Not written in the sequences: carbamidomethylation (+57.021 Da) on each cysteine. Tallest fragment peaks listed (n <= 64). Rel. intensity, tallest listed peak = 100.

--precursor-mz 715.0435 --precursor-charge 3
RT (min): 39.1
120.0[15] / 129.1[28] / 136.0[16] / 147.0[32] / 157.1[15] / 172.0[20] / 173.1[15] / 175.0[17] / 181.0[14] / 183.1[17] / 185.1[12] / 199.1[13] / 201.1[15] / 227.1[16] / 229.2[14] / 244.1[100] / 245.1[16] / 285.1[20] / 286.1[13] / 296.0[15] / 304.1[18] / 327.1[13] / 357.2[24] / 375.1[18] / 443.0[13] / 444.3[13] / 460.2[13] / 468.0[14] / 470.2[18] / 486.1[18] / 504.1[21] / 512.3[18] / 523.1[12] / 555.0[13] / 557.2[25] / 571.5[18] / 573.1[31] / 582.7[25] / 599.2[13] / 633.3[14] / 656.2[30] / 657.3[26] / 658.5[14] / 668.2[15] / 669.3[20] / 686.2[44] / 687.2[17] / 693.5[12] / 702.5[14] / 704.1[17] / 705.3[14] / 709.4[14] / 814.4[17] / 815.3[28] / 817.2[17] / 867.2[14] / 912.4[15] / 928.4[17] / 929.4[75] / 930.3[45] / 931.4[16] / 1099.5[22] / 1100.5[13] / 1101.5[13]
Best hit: SSEAESLIINGIDSAADLLPK [high]
Elemental formula: C92H155N23O35 | Theoretical neutral mass: 2142.1056 Da | Error: +1.4 ppm | Matched intensity: 42% | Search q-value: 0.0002 | Neutral mass: 2142.109 Da
Matched peaks:
  147.0 y1
  175.0 b2
  244.1 y2
  304.1 b3
  357.2 y3
  375.1 b4
  470.2 y4
  486.1 b5-H2O
  504.1 b5
  573.1 b6-H2O
  656.2 y6 or b13-H2O²⁺
  686.2 b7-H2O
  687.2 b7-H2O M+1
  704.1 b7
  814.4 y8
  912.4 b9-H2O or y9-NH3
  929.4 y9
  1099.5 y11
  1100.5 y11 M+1

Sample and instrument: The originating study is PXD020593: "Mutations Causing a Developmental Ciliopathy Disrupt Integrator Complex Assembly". The study covers Drosophila melanogaster and Homo sapiens. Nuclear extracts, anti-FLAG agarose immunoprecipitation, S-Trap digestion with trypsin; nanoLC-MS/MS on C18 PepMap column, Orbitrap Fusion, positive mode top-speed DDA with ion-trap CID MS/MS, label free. Protein cleavage by trypsin. The experiment used Orbitrap Fusion as its mass spectrometer. The fragment scans are low resolution (about ±0.5 m/z).